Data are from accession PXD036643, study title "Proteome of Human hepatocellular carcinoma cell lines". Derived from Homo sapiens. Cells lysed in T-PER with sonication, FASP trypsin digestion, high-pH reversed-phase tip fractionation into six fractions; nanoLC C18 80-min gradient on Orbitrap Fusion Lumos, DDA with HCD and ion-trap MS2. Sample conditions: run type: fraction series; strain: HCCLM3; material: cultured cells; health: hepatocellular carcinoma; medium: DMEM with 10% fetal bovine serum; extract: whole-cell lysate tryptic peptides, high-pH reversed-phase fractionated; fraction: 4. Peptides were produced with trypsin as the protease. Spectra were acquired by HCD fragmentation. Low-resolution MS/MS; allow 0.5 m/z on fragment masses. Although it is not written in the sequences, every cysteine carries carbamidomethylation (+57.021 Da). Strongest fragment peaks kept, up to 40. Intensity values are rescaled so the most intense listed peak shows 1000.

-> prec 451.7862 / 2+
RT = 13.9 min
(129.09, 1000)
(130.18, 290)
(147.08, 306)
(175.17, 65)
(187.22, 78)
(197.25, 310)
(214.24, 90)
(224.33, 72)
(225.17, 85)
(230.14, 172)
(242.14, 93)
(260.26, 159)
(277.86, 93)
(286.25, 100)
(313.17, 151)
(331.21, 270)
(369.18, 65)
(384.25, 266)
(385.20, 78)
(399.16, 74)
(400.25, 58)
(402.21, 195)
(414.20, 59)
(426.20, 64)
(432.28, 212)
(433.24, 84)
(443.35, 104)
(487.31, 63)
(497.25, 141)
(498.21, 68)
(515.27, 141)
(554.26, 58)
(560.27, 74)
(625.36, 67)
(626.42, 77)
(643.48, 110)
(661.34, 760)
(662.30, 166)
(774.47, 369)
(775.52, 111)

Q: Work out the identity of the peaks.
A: 129.09 [y1-H2O]; 661.34 [y6]; 774.47 [y7]; 147.08 [y1]; 331.21 [y3]; 432.28 [y4]; 662.30 [y6 iso1]; 260.26 [y2]; 313.17 [y3-H2O]; 775.52 [y7 iso1]; 242.14 [b2]; 214.24 [a2]; 225.17 [b2-NH3]; 433.24 [y4 iso1]; 626.42 [b6-NH3]; 560.27 [y5]; 625.36 [b6-H2O]; 414.20 [y4-H2O]; 554.26 [b5-H2O]

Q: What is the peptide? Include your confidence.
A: KITQTALK
Probability: 99%

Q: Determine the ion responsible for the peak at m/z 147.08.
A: m/z 147.08 is labelled y1, which refers to the last residue (K), charge 1+.

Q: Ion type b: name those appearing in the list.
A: b2.

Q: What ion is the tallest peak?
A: That's y1-H2O at m/z 129.09, in other words the last residue (K), charge 1+ after loss of water.

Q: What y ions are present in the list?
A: y1, y2, y3, y4, y5, y6 and y7.